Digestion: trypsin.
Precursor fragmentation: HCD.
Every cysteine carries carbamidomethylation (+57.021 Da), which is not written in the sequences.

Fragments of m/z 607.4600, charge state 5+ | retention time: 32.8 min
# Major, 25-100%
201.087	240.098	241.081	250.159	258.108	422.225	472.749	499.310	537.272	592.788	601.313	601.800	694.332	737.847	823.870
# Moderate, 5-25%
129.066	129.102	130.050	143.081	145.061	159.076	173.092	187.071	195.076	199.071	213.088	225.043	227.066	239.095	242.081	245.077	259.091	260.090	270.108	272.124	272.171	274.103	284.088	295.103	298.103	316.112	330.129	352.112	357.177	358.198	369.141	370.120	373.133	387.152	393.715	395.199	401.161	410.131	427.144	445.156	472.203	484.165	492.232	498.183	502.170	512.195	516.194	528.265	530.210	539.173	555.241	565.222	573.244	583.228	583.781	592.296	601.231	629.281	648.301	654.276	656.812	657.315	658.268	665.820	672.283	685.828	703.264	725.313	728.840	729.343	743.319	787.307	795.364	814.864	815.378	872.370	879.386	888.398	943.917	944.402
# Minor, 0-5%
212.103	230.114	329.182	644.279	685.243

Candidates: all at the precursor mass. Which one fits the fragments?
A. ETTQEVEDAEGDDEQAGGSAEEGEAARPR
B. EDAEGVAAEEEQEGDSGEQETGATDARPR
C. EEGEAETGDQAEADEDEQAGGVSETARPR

Candidate B. Matched fragment ions of the b and y series: 3 for A, 22 for B and 7 for C.

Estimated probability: 99%
Identified fragments: 272.171: y2 +PR; 499.310: y4 +AR; 250.159: y4++; 358.198: y6++ +TD; 393.715: y7++ +A; 422.225: y8++ +G; 472.749: y9++ +T; 537.272: y10++ +E; 665.820: y12++ +EQ; 694.332: y13++ +G; 737.847: y14++ +S; 492.232: y14+++; 795.364: y15++ +D; 823.870: y16++ +G; 888.398: y17++ +E; 245.077: b2 +ED; 316.112: b3 +A; 445.156: b4 +E; 502.170: b5 +G; 672.283: b7 +VA; 743.319: b8 +A; 872.370: b9 +E; 528.265: y10-H2O++; 592.296: y11-H2O++; 592.788: y11-NH3++; 656.812: y12-H2O++; 657.315: y12-NH3++; 685.828: y13-NH3++; 728.840: y14-H2O++; 729.343: y14-NH3++; 814.864: y16-H2O++; 879.386: y17-H2O++; 943.917: y18-NH3++; 227.066: b2-H2O; 298.103: b3-H2O; 427.144: b4-H2O; 484.165: b5-H2O; 583.228: b6-H2O; 654.276: b7-H2O; 725.313: b8-H2O; 129.066: internal GA; 143.081: internal AA; 145.061: internal SG; 159.076: internal TG; 173.092: internal AT; 187.071: internal DA; 201.087: internal AE; 212.103: internal TGA-H2O; 230.114: internal TGA; 240.098: internal EQ-H2O; 241.081: internal EE-H2O; 258.108: internal EQ; 259.091: internal EE; 260.090: internal GDS; 272.124: internal AAE; 274.103: internal SGE; 330.129: internal AEE; 357.177: internal AEGV; 369.141: internal EEQ-H2O; 373.133: internal DAEG; 387.152: internal EEQ; 516.194: internal EEEQ